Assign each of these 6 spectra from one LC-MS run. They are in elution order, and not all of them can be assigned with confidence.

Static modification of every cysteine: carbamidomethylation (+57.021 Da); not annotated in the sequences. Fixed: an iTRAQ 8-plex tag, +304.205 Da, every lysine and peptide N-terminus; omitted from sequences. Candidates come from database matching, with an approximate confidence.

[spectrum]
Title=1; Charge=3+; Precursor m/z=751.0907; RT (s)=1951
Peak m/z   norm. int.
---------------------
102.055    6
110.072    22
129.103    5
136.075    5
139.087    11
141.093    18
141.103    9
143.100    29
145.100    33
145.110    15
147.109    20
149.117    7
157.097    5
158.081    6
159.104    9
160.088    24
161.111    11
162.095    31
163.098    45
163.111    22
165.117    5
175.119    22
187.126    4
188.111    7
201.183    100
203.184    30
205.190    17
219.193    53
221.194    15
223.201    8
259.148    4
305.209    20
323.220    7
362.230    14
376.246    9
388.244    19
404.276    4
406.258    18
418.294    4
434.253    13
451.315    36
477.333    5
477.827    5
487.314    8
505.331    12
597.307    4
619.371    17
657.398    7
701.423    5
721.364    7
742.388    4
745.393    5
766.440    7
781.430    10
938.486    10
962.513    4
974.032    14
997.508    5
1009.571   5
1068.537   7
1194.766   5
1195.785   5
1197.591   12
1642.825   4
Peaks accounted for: 102.06 immonium E; 406.26 b1; 451.32 y1; 477.33 a2; 477.83 y3++; 487.31 b2-H2O; 505.33 b2; 619.37 b3; 657.40 y6++; 766.44 b4; 938.49 b6
Peptide candidates:
1. TVNFGDTEEAKK	0.85
Organism: Homo sapiens; Termini: one end was not made by the enzyme; Residues whose order the peaks leave open: G5-D6, T7-E9, A10-K11

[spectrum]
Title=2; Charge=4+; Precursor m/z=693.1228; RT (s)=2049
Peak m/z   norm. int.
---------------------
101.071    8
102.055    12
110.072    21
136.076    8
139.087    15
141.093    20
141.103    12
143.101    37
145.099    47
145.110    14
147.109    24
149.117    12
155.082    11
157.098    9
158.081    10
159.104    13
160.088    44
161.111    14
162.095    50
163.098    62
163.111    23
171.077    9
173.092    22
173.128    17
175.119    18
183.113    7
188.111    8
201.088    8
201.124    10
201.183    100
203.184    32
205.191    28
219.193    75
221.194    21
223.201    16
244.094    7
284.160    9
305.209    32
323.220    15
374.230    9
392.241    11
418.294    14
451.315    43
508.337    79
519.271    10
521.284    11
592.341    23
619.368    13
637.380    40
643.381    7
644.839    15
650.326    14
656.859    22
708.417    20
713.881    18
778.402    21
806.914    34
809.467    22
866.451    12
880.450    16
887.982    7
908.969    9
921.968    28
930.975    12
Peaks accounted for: 102.06 immonium E; 305.21 tag ion; 392.24 b1; 451.32 y1; 508.34 y2; 521.28 b2; 592.34 b5++; 619.37 y3-H2O; 637.38 y3; 650.33 b3; 656.86 b6++; 708.42 y4; 713.88 b7++; 778.40 b8++; 806.91 b9++; 809.47 y5; 880.45 b10++; 921.97 b11-H2O++; 930.98 b11++
Peptide candidates:
1. SEETKENEGFTVTAEGK at M+1	0.99
Organism: Homo sapiens; Residues whose order the peaks leave open: T4-K5

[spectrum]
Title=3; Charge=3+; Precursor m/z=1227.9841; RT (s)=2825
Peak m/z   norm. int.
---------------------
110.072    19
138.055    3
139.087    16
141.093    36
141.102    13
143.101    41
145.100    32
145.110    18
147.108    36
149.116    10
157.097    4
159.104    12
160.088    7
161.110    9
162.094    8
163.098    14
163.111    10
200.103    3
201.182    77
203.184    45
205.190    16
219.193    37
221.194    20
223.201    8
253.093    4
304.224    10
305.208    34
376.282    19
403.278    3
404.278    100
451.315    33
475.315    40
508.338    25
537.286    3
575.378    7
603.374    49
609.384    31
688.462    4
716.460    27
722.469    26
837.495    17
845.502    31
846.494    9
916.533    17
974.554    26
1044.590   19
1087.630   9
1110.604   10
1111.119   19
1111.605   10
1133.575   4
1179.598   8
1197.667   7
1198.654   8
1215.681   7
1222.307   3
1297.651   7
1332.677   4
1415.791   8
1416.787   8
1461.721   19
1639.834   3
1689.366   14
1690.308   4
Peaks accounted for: 110.07 immonium H; 200.10 AQ internal; 253.09 HD internal; 305.21 tag ion; 376.28 a1; 404.28 b1; 451.32 y1; 475.32 b2; 508.34 y2; 575.38 a3; 603.37 b3; 609.38 y3; 688.46 a4; 716.46 b4; 722.47 y4; 837.50 y5; 845.50 b5; 916.53 b6; 974.55 y6; 1044.59 b7; 1087.63 y7; 1110.60 y14++; 1133.58 b14++; 1197.67 y8-H2O; 1198.65 y8-NH3; 1215.68 y8; 1297.65 b17++; 1332.68 b9; 1415.79 y10; 1416.79 y10 iso1; 1461.72 b10
Peptide candidates:
1. VAQLEAQCQEPCKDTVQIHDITGK at M+1	0.90
Organism: Homo sapiens; Residues whose order the peaks leave open: C8-Q9, P11-D14, T15-V16

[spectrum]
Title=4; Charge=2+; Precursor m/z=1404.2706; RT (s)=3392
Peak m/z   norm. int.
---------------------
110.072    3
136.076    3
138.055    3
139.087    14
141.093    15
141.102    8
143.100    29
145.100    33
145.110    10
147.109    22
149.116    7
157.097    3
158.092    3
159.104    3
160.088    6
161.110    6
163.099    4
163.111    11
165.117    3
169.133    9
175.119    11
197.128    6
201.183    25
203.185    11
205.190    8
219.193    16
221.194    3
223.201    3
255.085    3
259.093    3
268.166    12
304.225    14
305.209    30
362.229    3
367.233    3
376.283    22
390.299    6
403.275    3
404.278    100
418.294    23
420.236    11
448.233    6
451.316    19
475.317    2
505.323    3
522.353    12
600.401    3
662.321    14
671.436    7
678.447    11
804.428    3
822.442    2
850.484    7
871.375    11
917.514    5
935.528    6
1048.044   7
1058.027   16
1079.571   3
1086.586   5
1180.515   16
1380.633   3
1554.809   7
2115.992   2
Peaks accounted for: 268.17 PVA internal; 305.21 tag ion; 367.23 PVAV internal; 376.28 a1; 404.28 b1; 451.32 y1; 505.32 y2-NH3; 522.35 y2; 600.40 b3; 671.44 b4; 678.45 y4; 850.48 y6
Peptide candidates:
1. VPVAVQGEDTVQSLTQGDGVAK at M+1	0.85
Organism: Homo sapiens; Residues whose order the peaks leave open: P2-V3, V5-Q16, G17-D18, G19-V20

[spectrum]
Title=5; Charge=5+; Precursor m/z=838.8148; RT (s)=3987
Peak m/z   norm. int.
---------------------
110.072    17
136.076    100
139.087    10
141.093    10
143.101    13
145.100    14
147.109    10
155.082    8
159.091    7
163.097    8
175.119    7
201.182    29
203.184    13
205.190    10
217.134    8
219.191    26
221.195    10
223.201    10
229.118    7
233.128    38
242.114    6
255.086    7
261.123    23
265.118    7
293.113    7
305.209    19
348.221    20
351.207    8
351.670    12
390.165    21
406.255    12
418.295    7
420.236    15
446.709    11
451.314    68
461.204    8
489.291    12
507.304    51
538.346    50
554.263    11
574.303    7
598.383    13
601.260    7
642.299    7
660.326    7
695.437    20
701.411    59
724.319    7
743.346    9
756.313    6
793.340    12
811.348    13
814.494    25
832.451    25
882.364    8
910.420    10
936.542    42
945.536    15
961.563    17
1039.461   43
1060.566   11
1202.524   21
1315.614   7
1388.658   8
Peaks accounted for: 110.07 immonium H; 136.08 immonium Y; 242.11 PGS internal; 305.21 tag ion; 348.22 y3++; 390.17 PYE internal; 420.24 b1; 451.31 y1; 461.20 PYEA internal; 598.38 y2; 695.44 y3; 724.32 b4; 793.34 b5-H2O; 811.35 b5; 910.42 b6; 936.54 y6; 1039.46 b7; 1202.52 b8; 1315.61 b9
Peptide candidates:
1. DGSCSVEYIPYEAGTYSLNVTYGGHQVPGSPFK at M+2	0.80
2. DGSCSVEYIPYEAGTYSLN[Deamidated]VTYGGHQVPGSPFK at M+1	0.05
Either deamidation, or the instrument picked a heavier isotope.
Organism: Homo sapiens

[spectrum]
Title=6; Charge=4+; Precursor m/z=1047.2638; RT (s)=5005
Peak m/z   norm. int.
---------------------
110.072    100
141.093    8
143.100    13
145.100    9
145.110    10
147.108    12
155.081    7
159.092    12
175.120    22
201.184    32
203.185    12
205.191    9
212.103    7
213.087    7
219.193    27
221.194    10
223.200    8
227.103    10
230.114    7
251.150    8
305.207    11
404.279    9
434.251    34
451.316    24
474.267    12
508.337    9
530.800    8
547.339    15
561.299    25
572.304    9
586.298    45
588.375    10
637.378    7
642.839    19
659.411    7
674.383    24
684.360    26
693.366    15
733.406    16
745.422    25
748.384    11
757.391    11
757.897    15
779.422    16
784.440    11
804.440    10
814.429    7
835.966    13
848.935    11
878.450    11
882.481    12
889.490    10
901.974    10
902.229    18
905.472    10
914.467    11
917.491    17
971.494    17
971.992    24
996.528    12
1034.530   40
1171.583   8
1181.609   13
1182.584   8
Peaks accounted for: 110.07 immonium H; 175.12 y1; 212.10 TQ-H2O internal; 230.11 TQ internal; 251.15 HL internal; 434.25 b1; 474.27 y4; 547.34 b2; 561.30 y5; 586.30 b8++; 642.84 b9++; 674.38 y6; 684.36 b10-H2O++; 693.37 b10++; 733.41 b4; 745.42 y7; 748.38 b11-H2O++; 757.39 b11++; 757.90 b11++ iso1; 804.44 b5; 878.45 b13++; 882.48 y8; 905.47 b6; 971.49 b15++; 971.99 b15++ iso1; 996.53 y9; 1034.53 b7; 1171.58 b8; 1181.61 y11
Peptide candidates:
1. EIGEATEHLTQLEADLTDVQDENFNANHALSGLER at M+2	0.90
Organism: Homo sapiens; Residues whose order the peaks leave open: G3-E4, L12-E13, A14-D15, L16-F24, N25-A26, G32-E34

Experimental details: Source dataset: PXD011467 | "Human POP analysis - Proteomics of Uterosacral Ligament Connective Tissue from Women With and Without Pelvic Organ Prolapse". The sample material stems from Homo sapiens. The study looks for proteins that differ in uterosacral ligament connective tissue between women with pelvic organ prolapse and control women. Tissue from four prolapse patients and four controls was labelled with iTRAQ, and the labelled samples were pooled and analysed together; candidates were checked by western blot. The sample: material: uterosacral ligament connective tissue. Proteins were cut into peptides with trypsin. The data come from Q Exactive.